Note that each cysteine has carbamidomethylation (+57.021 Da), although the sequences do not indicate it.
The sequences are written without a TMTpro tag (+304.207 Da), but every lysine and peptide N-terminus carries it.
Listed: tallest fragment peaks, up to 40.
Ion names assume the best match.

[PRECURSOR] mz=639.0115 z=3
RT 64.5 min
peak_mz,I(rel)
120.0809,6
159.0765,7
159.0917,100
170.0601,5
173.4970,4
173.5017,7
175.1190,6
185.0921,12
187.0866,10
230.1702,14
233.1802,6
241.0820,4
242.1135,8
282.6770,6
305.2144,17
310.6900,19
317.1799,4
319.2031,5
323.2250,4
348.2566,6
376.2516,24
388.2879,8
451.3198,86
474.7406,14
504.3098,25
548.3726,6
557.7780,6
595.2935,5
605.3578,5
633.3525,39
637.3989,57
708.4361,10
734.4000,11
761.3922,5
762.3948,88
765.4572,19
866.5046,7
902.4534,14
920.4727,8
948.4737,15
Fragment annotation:
ion	m/z
y1	451.3198
y2	637.3989
y2^2	319.2031
y3	708.4361
y4	765.4572
y5	866.5046
b1	376.2516
b2	504.3098
b3	633.3525
b4	762.3948
b5	948.4737
y2-17^2	310.6900
y10-18^2	761.3922
a1	348.2566
a3	605.3578
a4	734.4000
int. TG	159.0765
immonium W	159.0917
whole tag	305.2144
Shortlist:
#1 AQEEWTTGAWK (high, 99%)
Elemental formula: C75[13C]14H133N17[15N]4O25; Intensity explained: 78%; Backbone bonds with an ion: 10 of 10; Protein match: Secretory carrier-associated membrane protein 5 (Scamp5, Q9JKE3); Position in protein: 186-196; Precursor neutral mass: 1914.013 Da; Residues the ladder does not order: none

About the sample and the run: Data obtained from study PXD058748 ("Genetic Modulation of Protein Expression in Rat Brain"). The sample was taken from Rattus norvegicus. Sample conditions: material: whole brain. Proteolysis was carried out with trypsin. Instrument: Orbitrap Fusion; fragmentation: HCD.